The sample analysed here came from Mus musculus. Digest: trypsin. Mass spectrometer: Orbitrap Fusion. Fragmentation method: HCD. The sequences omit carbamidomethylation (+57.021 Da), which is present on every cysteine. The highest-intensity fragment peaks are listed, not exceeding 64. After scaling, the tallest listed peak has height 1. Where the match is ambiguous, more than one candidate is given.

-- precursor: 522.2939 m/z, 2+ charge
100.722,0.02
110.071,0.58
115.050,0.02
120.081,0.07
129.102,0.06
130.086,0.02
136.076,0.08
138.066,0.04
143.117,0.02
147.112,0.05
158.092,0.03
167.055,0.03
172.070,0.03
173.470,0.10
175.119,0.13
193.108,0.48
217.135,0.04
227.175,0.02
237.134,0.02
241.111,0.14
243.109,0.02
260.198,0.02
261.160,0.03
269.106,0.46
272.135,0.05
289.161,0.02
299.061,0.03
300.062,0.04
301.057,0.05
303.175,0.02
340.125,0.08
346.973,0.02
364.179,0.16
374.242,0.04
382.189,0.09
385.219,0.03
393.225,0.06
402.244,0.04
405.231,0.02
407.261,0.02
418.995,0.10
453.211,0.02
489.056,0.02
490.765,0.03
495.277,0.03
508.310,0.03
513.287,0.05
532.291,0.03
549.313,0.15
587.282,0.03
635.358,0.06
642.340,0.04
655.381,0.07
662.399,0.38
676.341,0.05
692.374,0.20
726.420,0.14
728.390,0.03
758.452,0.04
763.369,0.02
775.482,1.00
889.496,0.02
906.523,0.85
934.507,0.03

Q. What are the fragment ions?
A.
175.119: y1 +R
289.161: y2 +N
402.244: y3 +L
549.313: y4 +F
662.399: y5 +L
775.482: y6 +I
906.523: y7 +M
269.106: b2 +HM
382.189: b3 +I
495.277: b4 +L
642.340: b5 +F
158.092: y1-NH3
272.135: y2-NH3
385.219: y3-NH3
532.291: y4-NH3
758.452: y6-NH3
889.496: y7-NH3
364.179: b3-H2O
241.111: a2
513.287: precursor-H2O^2+
227.175: int. IL
261.160: int. LF
374.242: int. ILF
110.071: imm H
120.081: imm F

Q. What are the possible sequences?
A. HMILFLNR
Certainty: very strong

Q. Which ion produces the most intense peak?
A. m/z 775.482 is due to y6, that is, the last 6 residues (ILFLNR), charge 1+.

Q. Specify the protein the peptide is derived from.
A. Protein-glutamine gamma-glutamyltransferase K (Tgm1, Q9JLF6), residues 147 to 154.

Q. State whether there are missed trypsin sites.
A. No.

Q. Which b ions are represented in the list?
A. b2, b3, b4 and b5.